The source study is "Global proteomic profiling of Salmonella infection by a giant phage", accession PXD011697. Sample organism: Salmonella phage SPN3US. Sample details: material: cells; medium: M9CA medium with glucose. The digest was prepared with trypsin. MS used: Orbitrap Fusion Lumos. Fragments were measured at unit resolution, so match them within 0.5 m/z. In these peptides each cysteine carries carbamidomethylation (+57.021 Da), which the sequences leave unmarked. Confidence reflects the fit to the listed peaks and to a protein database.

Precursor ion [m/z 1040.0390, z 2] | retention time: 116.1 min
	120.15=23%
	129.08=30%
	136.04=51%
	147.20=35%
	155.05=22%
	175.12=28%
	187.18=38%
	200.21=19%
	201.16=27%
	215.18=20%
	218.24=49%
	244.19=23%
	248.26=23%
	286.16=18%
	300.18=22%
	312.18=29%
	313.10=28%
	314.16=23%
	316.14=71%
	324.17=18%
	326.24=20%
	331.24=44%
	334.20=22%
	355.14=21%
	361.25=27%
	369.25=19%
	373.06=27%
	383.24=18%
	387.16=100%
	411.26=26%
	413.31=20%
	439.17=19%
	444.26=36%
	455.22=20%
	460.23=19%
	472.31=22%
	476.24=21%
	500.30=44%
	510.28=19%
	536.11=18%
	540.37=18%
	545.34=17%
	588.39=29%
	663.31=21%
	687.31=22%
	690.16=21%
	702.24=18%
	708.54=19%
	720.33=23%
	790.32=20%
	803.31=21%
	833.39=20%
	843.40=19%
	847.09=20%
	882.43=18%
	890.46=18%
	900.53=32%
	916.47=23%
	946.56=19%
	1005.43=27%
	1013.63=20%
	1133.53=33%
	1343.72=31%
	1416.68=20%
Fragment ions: y1 (147.20), y2 (218.24), y3 (331.24), y4 (444.26), y8 (890.46), y9 (1005.43), y10 (1133.53), y13 (1416.68), y15++ (847.09), y16++ (882.43), b2 (187.18), b3 (316.14), b4 (387.16), b5 (500.30), b6 (663.31), b7 (720.33), b8 (833.39), b9 (946.56), y1-H2O (129.08), y2-H2O (200.21), y2-NH3 (201.16), b4-H2O (369.25), b7-H2O (702.24), a5 (472.31), imm. Y (136.04)
Shortlist: {"DAEALYGLLKDEMGEILAK": "99%"}
PTMs: none
Monoisotopic mass: 2078.0606 Da
Error: +1.4 ppm
Bonds covered: 14 of 18
Neutral mass: 2078.063 Da